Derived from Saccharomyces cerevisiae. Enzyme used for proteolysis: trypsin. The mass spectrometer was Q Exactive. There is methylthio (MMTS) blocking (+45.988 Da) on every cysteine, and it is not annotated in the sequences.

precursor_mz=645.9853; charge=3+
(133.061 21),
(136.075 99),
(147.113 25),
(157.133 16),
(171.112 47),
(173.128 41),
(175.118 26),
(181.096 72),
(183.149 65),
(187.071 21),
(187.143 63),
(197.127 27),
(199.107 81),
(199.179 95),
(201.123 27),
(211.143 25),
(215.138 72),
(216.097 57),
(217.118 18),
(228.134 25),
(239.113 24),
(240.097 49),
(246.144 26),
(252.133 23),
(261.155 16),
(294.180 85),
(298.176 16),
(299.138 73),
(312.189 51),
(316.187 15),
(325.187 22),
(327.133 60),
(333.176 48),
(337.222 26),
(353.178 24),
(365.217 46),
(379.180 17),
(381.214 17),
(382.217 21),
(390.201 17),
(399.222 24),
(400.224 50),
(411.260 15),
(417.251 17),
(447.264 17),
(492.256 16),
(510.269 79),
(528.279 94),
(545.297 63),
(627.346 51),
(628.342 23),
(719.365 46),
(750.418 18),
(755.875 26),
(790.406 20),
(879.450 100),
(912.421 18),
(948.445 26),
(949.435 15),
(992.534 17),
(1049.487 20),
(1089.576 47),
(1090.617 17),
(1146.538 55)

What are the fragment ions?
Imm-Y: 136.075
internal-VPP: 294.180
a2: 299.138
b2: 327.133
y10: 1146.538
internal-IPT: 312.189
y3-NH3: 400.224
internal-PPGI: 365.217
y6: 719.365
y14++: 755.875
y1: 175.118
y8: 948.445
internal-PPG: 252.133
b7: 790.406
y9: 1049.487
y3: 417.251

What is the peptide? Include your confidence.
YYVPPGIPTNDTSNLER (prob. 99%)

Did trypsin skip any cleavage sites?
It has none.